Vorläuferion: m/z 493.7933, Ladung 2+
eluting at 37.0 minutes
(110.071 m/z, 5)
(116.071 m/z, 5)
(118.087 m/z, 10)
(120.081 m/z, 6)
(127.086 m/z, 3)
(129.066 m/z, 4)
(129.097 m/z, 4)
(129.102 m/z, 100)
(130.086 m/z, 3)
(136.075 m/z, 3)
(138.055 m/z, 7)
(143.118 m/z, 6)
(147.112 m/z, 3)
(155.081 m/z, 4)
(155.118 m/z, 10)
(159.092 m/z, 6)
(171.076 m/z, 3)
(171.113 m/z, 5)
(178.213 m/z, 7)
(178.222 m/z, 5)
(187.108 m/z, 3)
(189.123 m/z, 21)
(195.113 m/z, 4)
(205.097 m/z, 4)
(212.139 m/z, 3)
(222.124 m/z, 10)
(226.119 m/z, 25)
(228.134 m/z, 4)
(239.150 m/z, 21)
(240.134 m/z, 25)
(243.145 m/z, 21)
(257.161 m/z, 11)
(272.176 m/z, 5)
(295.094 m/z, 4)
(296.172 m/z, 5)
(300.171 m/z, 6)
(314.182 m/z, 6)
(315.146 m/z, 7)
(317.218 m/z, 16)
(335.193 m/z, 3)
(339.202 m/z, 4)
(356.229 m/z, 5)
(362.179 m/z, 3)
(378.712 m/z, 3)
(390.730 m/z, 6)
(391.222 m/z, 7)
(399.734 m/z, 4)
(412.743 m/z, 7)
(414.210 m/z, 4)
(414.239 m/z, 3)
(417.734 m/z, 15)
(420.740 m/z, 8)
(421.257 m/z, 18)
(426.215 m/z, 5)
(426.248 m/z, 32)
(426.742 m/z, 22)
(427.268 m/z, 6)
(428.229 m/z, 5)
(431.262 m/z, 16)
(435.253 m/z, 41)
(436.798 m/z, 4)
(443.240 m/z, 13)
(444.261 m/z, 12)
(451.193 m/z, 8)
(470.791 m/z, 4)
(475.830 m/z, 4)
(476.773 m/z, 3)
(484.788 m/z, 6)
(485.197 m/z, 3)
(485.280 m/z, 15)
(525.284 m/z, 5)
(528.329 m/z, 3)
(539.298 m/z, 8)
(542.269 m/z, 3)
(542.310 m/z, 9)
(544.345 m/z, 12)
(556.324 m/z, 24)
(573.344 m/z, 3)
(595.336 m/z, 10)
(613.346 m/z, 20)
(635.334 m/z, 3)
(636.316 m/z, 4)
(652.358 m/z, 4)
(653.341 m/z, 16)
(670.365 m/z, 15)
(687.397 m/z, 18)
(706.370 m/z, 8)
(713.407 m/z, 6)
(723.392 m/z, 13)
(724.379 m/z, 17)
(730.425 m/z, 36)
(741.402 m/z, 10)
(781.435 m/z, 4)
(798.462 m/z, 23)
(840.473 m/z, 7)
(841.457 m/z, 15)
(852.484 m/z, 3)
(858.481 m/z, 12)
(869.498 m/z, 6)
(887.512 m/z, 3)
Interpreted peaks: {"435.253": "b7++", "730.425": "y6+", "426.248": "b7-H2O++", "240.134": "b2-NH3+", "556.324": "b4+", "798.462": "b6+", "426.742": "b7-NH3++", "243.145": "int(NK)", "189.123": "y2+", "239.150": "b2-H2O+", "653.341": "b5-NH3+", "317.218": "y3+", "431.262": "y4+", "485.280": "parent-NH3++", "841.457": "y7-NH3+", "670.365": "b5+", "443.240": "b3+", "858.481": "y7+", "544.345": "y5+", "257.161": "b2+", "118.087": "y1+", "542.310": "int(WINK)", "539.298": "b4-NH3+", "315.146": "int(QW)", "391.222": "b6-NH3++", "484.788": "parent-H2O++", "869.498": "b7+", "390.730": "b6-H2O++", "427.268": "int(INKA)", "159.092": "immonium W", "300.171": "int(WI)", "314.182": "int(NKA)", "272.176": "int(WI-CO)", "428.229": "int(QWI)", "426.215": "b3-NH3+", "356.229": "int(INK)", "171.113": "y2-H2O+", "228.134": "int(IN)", "414.210": "int(WIN)", "652.358": "b5-H2O+", "399.734": "b6++", "781.435": "b6-NH3+", "542.269": "int(QWIN)", "528.329": "a4+", "414.239": "y4-NH3+"}
Plausible peptides:
  KQWINKAV 99%
Mods: none
Mass error: +1.2 ppm
Explained intensity: 54%
Measured neutral mass: 985.572 Da

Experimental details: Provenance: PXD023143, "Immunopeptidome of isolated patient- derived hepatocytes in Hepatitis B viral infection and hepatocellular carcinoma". The sample is from Homo sapiens. Sample conditions: extract: HLA-I bound peptides (immunoprecipitation). No protease step here; the peptides were measured undigested. Run on Orbitrap Fusion Lumos, fragmented with HCD.